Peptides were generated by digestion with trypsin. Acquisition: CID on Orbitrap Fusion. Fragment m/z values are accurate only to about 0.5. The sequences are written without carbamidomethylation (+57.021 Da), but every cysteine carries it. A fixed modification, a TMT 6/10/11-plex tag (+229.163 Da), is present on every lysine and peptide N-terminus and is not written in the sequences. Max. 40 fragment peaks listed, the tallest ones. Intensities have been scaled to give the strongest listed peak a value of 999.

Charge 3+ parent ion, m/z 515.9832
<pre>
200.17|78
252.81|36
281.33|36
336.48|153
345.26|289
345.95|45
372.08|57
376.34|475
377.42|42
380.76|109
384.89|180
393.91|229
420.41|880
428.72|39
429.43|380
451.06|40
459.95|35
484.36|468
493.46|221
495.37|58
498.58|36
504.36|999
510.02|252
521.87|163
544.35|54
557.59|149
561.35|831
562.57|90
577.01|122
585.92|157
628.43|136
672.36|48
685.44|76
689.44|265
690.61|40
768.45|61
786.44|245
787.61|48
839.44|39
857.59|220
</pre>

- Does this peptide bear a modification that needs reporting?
  Modifications to report: none.

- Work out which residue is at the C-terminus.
  Lysine, K.

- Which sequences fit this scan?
  TIIAGTAQGQK (99%)

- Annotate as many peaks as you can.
  y2++ at 252.81, y3++ at 281.33, y4++ at 345.26, y1 at 376.34, y1 isotope at 377.42, y5++ at 380.76, b6-H2O++ at 384.89, b6++ at 393.91, b7-H2O++ at 420.41, b7++ at 429.43, y7++ at 459.95, b8-H2O++ at 484.36, b8++ at 493.46, y8++ at 495.37, y2 at 504.36, parent-H2O+++ at 510.02, b9++ at 521.87, y3-NH3 at 544.35, y3 at 561.35, b10-H2O++ at 577.01, b10++ at 585.92, b4 at 628.43, y4-NH3 at 672.36, b5 at 685.44, y4 at 689.44, y4 isotope at 690.61, b6-H2O at 768.45, b6 at 786.44, b6 isotope at 787.61, b7 at 857.59

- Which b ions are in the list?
  b4, b5, b6, b7, b8, b9 and b10.

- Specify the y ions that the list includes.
  y1, y2, y3, y4, y5, y7 and y8.